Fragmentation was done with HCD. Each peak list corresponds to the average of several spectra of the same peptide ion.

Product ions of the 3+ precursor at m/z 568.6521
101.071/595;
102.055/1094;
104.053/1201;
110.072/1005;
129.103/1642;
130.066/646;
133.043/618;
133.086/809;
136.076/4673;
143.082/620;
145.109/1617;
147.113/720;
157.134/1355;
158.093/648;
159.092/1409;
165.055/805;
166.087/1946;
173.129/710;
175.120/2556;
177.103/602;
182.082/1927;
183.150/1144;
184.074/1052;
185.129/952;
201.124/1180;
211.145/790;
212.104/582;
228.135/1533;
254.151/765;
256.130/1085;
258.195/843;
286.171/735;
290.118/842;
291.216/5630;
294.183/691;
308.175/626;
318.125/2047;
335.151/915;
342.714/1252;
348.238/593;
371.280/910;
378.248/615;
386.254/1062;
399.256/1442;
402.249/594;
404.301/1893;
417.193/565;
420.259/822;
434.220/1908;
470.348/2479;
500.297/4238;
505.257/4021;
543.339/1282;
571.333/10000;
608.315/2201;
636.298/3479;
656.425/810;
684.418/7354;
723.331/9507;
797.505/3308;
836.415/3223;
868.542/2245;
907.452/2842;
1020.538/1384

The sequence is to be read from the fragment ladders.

At charge 3+, a precursor m/z of 568.6521 gives a neutral mass of 1702.934 Da.

y ions in order from the C-terminus, measured from water plus a proton (19.018):
y1 175.120: +156.102 = R
y 335.151: +160.031 = possibly C + G
y 434.220: +99.069 = V
y 505.257: +71.037 = A
y 636.298: +131.041 = M
y 723.331: +87.033 = S
y 836.415: +113.084 = L/I
y 907.452: +71.037 = A
y 1020.538: +113.086 = L/I
Remaining mass between the last y ion and MH+: 683.40 = a gap of unknown composition

Starting from a proton (1.007), the b series reads from the N-terminus:
b1 258.195: +257.188 = L/I with the terminal +144.10
b 386.254: +128.059 = possibly Q, or A + G
b 500.297: +114.043 = N
b 571.333: +71.036 = A
b 684.418: +113.085 = L/I
b 797.505: +113.087 = L/I
b 868.542: +71.037 = A

That gives [iTRAQ4plex]-L[128.059 Da]NALLALSMAV[160.031 Da]R; these steps do not settle the rest. I and L are not distinguished.

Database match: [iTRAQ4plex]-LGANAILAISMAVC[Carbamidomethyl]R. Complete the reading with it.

The gap of 128.059 is GA, calculated 128.059.
The gap of 160.031 is C[Carbamidomethyl], calculated 160.031.
Total: 1702.934 Da calculated, 1702.934 Da from the precursor.

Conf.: near certain, 99%
Assigned peaks: b5+ 571.333, y6+ 723.331, b6+ 684.418, b4+ 500.297, y4+ 505.257, y5+ 636.298, b7+ 797.505, y7+ 836.415, y8+ 907.452, y1+ 175.120, b8+ 868.542, y2-NH3+ 318.125, y3+ 434.220, whole tag 145.109, y9+ 1020.538, internal-AI-CO 157.134, a5+ 543.339, M immonium 104.053, internal-IS 201.124, b3+ 386.254, internal-AI 185.129, y2+ 335.151, b1+ 258.195, internal-SMA 290.118, a6+ 656.425, internal-IS-CO 173.129, y1-NH3+ 158.093, C(cam) immonium 133.043, y3-NH3+ 417.193